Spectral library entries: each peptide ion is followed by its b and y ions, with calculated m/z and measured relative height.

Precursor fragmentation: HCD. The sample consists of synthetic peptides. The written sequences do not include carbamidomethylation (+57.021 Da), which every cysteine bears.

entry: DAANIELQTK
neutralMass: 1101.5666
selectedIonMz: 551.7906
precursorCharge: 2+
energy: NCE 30
peaks:
  147.113: 42  # y1
  187.071: 100  # b2
  248.160: 19  # y2
  258.108: 34  # b3
  372.151: 22  # b4
  376.219: 13  # y3
  485.235: 8  # b5
  489.303: 39  # y4
  618.346: 85  # y5
  731.430: 49  # y6
  845.473: 59  # y7
  916.510: 30  # y8

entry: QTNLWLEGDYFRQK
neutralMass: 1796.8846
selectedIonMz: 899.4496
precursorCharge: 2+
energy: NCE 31
peaks:
  147.113: 3  # y1
  230.114: 31  # b2
  275.171: 3  # y2
  344.156: 28  # b3
  431.272: 10  # y3
  457.241: 31  # b4
  521.751: 2  # y8^2
  578.341: 7  # y4
  643.320: 11  # b5
  671.333: 13  # y10^2
  727.875: 4  # y11^2
  741.404: 42  # y5
  756.404: 6  # b6
  762.367: 1  # b12^2
  784.896: 10  # y12^2
  826.397: 9  # b13^2
  835.420: 7  # y13^2
  856.431: 8  # y6
  885.446: 3  # b7
  913.453: 68  # y7
  1042.495: 80  # y8
  1057.495: 1  # b9
  1155.579: 100  # y9
  1341.659: 73  # y10
  1454.743: 14  # y11
  1523.728: 3  # b12
  1568.786: 14  # y12
  1651.786: 1  # b13
  1669.833: 2  # y13

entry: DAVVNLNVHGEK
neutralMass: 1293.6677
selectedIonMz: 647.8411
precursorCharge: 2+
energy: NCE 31
peaks:
  147.113: 9  # y1
  187.071: 69  # b2
  276.155: 3  # y2
  286.140: 93  # b3
  333.177: 19  # y3
  342.177: 3  # y6^2
  385.208: 9  # b4
  398.719: 2  # y7^2
  455.741: 10  # y8^2
  470.236: 38  # y4
  499.251: 3  # b5
  505.275: 21  # y9^2
  554.809: 12  # y10^2
  569.304: 13  # y5
  590.328: 1  # y11^2
  612.335: 4  # b6
  683.347: 32  # y6
  726.378: 2  # b7
  796.431: 32  # y7
  825.446: 2  # b8
  910.474: 100  # y8
  962.505: 3  # b9
  1009.543: 83  # y9
  1019.527: 2  # b10
  1108.611: 8  # y10
  1148.569: 1  # b11